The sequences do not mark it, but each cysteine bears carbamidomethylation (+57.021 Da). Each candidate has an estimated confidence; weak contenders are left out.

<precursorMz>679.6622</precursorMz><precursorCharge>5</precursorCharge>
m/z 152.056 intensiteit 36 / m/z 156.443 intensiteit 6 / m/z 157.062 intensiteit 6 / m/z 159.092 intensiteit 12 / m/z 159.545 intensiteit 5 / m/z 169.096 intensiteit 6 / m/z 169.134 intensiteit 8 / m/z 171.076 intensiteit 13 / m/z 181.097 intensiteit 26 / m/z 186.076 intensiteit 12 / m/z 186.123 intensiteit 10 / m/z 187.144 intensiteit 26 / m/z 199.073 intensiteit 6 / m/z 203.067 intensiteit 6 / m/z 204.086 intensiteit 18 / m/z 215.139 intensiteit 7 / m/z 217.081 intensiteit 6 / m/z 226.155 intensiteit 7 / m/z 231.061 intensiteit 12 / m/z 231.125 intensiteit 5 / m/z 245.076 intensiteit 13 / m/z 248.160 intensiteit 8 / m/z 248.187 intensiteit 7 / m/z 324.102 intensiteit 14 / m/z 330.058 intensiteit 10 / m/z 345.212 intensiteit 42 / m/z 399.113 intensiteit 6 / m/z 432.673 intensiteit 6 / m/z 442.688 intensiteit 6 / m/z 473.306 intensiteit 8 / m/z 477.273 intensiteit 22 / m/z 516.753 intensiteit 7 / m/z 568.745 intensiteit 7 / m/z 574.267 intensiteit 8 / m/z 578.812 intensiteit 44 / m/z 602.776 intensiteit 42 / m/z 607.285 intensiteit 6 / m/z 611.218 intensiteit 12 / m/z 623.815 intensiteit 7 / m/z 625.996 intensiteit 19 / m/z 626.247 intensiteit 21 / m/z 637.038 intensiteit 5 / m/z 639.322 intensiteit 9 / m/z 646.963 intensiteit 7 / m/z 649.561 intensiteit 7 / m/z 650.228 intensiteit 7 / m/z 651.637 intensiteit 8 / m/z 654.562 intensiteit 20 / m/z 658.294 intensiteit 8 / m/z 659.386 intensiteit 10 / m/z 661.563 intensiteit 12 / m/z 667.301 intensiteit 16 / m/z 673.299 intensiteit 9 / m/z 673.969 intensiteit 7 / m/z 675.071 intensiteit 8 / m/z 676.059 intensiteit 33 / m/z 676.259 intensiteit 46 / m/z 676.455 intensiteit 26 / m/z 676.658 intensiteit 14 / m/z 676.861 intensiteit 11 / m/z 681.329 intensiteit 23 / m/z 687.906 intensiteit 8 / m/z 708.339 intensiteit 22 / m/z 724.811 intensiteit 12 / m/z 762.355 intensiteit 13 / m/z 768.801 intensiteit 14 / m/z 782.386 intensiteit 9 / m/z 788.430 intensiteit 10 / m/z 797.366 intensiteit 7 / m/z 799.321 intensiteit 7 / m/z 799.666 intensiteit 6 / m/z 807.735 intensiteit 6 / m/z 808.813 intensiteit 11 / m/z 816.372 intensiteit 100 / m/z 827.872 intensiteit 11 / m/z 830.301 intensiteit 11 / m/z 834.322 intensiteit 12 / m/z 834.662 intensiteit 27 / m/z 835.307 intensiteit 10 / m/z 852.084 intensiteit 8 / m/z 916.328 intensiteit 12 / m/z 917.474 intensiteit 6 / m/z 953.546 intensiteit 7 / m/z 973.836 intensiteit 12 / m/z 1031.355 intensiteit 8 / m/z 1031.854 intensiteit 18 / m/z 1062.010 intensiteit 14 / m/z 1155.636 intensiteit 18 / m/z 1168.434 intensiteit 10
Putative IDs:
#1 YCSEHSVNEHEDGDGDDDEGDDEEWKPTK: 0.99
Modified residues: only the fixed ones
Theoretical neutral mass: 3393.2760 Da
Precursor error: -0.4 ppm
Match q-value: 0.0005
Order not fixed by the main ion series: Y1-C2, S3-D14, G15-D16, T28-K29
Fragment matches: 159.092 Imm-W; 248.160 y(2)+; 324.102 b(2)+; 345.212 y(3)+; 473.306 y(4)+; 516.753 y(8)++; 574.267 y(9)++; 602.776 y(10)++; 611.218 b(16)+++; 649.561 b(17)+++; 658.294 y(11)-H2O++; 659.386 y(5)+; 667.301 y(11)++; 676.059 precursor-H2O^5; 676.259 precursor-NH3^5; 676.455 precursor-NH3^5 13C; 676.658 precursor-NH3^5 13C2; 676.861 precursor-NH3^5 13C3; 687.906 b(18)+++; 724.811 y(12)++; 788.430 y(6)+; 830.301 b(14)++; 916.328 b(16)++; 917.474 y(7)+; 973.836 b(17)++; 1031.355 b(18)++; 1031.854 b(18)++ 13C

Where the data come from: Proteolysis was carried out with trypsin. Acquired with HCD fragmentation.